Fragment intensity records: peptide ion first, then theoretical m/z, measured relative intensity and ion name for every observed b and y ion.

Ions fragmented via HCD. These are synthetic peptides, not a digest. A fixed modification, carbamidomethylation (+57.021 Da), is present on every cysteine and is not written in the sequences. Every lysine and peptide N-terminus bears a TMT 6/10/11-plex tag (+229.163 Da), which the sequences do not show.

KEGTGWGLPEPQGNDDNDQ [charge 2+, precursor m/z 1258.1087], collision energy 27
376.146: 2 (y3)
491.173: 2 (y4)
587.428: 8 (b1)
606.200: 1 (y5)
716.471: 11 (b2)
720.243: 1 (y6)
757.424: 7 (b10^2+)
773.492: 3 (b3)
777.265: 11 (y7)
805.951: 2 (b11^2+)
869.980: 13 (b12^2+)
874.540: 8 (b4)
898.491: 4 (b13^2+)
905.323: 2 (y8)
931.561: 6 (b5)
955.512: 12 (b14^2+)
1002.376: 95 (y9)
1013.026: 35 (b15^2+)
1070.539: 35 (b16^2+)
1117.641: 20 (b6)
1127.561: 12 (b17^2+)
1131.418: 2 (y10)
1174.662: 17 (b7)
1185.074: 68 (b18^2+)
1228.471: 67 (y11)
1287.746: 100 (b8)
1341.555: 6 (y12)
1384.799: 2 (b9)
1398.577: 7 (y13)
1513.842: 40 (b10)
1738.953: 3 (b12)

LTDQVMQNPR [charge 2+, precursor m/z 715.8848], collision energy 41
175.119: 86 (y1)
272.172: 45 (y2)
343.254: 29 (b1)
386.215: 9 (y3)
444.302: 8 (b2)
514.273: 8 (y4)
559.329: 100 (b3)
645.314: 13 (y5)
687.387: 77 (b4)
744.382: 12 (y6)
786.456: 51 (b5)
872.441: 61 (y7)
917.496: 19 (b6)
987.468: 9 (y8)
1045.555: 10 (b7)
1088.515: 21 (y9)
1256.651: 14 (b9)

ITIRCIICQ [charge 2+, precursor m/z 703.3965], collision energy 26
147.076: 18 (y1)
307.107: 49 (y2)
343.254: 44 (b1)
420.191: 8 (y3)
444.302: 10 (b2)
493.805: 17 (b6^2+)
550.347: 28 (b7^2+)
557.386: 7 (b3)
630.362: 100 (b8^2+)
713.487: 7 (b4)
849.407: 9 (y6)
962.491: 7 (y7)
986.602: 14 (b6)
1063.539: 74 (y8)
1099.686: 39 (b7)
1259.717: 17 (b8)

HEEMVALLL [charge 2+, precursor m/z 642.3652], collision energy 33
132.102: 2 (y1)
245.186: 20 (y2)
367.229: 2 (b1)
378.681: 53 (b4^2+)
428.215: 95 (b5^2+)
463.734: 100 (b6^2+)
496.272: 3 (b2)
520.276: 4 (b7^2+)
625.314: 9 (b3)
756.355: 23 (b4)
855.423: 16 (b5)
926.460: 56 (b6)
1039.544: 23 (b7)

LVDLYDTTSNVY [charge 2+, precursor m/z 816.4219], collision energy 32
182.081: 4 (y1)
281.150: 8 (y2)
343.254: 8 (b1)
442.323: 11 (b2)
557.350: 41 (b3)
670.434: 94 (b4)
833.497: 64 (b5)
948.524: 100 (b6)
1049.572: 35 (b7)
1150.619: 13 (b8)
1237.651: 7 (b9)
1351.694: 19 (b10)

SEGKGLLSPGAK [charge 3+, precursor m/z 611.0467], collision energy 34
301.197: 16 (y4^2+)
317.202: 16 (b1)
344.713: 4 (y5^2+)
376.276: 24 (y1)
430.766: 7 (b4^2+)
446.245: 12 (b2)
447.313: 9 (y2)
459.276: 13 (b5^2+)
503.266: 2 (b3)
504.334: 19 (y3)
515.818: 61 (b6^2+)
572.361: 68 (b7^2+)
601.387: 100 (y4)
615.877: 91 (b8^2+)
688.419: 46 (y5)
692.914: 5 (b10^2+)
693.448: 19 (y10^2+)
728.432: 5 (b11^2+)
757.969: 7 (y11^2+)
801.503: 32 (y6)
914.587: 3 (y7)
971.609: 4 (y8)
1030.630: 4 (b6)
1143.714: 5 (b7)
1230.746: 5 (b8)

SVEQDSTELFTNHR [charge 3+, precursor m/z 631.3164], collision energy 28
175.119: 16 (y1)
264.138: 3 (y4^2+)
312.178: 9 (y2)
337.672: 16 (y5^2+)
394.214: 19 (y6^2+)
416.271: 22 (b2)
426.221: 12 (y3)
458.735: 12 (y7^2+)
509.259: 16 (y8^2+)
527.268: 50 (y4)
545.313: 38 (b3)
552.775: 12 (y9^2+)
673.372: 19 (b4)
674.337: 100 (y5)
787.421: 50 (y6)
788.399: 62 (b5)
875.431: 19 (b6)
916.464: 31 (y7)
976.478: 9 (b7)
1017.511: 16 (y8)
1104.543: 6 (y9)
1105.521: 34 (b8)
1218.605: 9 (b9)
1219.570: 9 (y10)

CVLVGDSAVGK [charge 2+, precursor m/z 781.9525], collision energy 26
376.276: 40 (y1)
390.201: 46 (b1)
433.297: 48 (y2)
489.269: 49 (b2)
532.366: 23 (y3)
602.353: 71 (b3)
603.403: 11 (y4)
690.435: 91 (y5)
701.422: 80 (b4)
758.443: 16 (b5)
805.462: 13 (y6)
862.483: 100 (y7)
873.470: 75 (b6)
960.502: 13 (b7)
961.552: 56 (y8)
1031.539: 21 (b8)
1074.636: 54 (y9)
1130.608: 27 (b9)
1173.704: 29 (y10)
1187.629: 21 (b10)

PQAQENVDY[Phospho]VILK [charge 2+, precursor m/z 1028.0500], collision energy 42
327.223: 3 (b1)
376.276: 100 (y1)
455.282: 57 (b2)
489.360: 42 (y2)
526.319: 36 (b3)
602.444: 20 (y3)
654.377: 32 (b4)
701.512: 7 (y4)
783.420: 20 (b5)
897.463: 29 (b6)
944.542: 6 (y5)
996.531: 9 (b7)
1059.569: 4 (y6)
1111.558: 31 (b8)
1354.588: 5 (b9)

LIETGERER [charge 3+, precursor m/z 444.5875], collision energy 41
175.119: 67 (y1)
230.635: 14 (y3^2+)
295.156: 2 (y4^2+)
304.162: 18 (y2)
323.667: 5 (y5^2+)
343.254: 100 (b1)
374.191: 27 (y6^2+)
438.712: 5 (y7^2+)
456.338: 56 (b2)
460.263: 4 (y3)
495.254: 16 (y8^2+)
514.801: 3 (b7^2+)
579.322: 4 (b8^2+)
585.381: 30 (b3)
646.327: 4 (y5)
686.429: 3 (b4)
743.450: 3 (b5)
747.374: 6 (y6)
872.493: 3 (b6)
876.417: 6 (y7)
989.501: 3 (y8)

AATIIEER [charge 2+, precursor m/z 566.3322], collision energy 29
175.119: 42 (y1)
301.207: 12 (b1)
304.162: 100 (y2)
372.244: 7 (b2)
433.204: 2 (y3)
473.292: 11 (b3)
546.288: 3 (y4)
586.376: 29 (b4)
659.372: 3 (y5)
699.460: 29 (b5)
760.420: 5 (y6)
828.503: 80 (b6)
831.457: 12 (y7)
957.545: 26 (b7)

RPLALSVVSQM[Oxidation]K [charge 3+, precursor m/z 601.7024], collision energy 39
334.226: 11 (b4^2+)
376.276: 96 (y1)
386.271: 17 (b1)
390.768: 12 (b5^2+)
434.284: 97 (b6^2+)
483.324: 12 (b2)
483.819: 100 (b7^2+)
523.311: 24 (y2)
533.353: 61 (b8^2+)
576.869: 26 (b9^2+)
640.898: 10 (b10^2+)
651.370: 12 (y3)
667.445: 9 (b4)
738.402: 32 (y4)
780.529: 8 (b5)
837.470: 7 (y5)
867.561: 42 (b6)
966.630: 34 (b7)
1065.698: 11 (b8)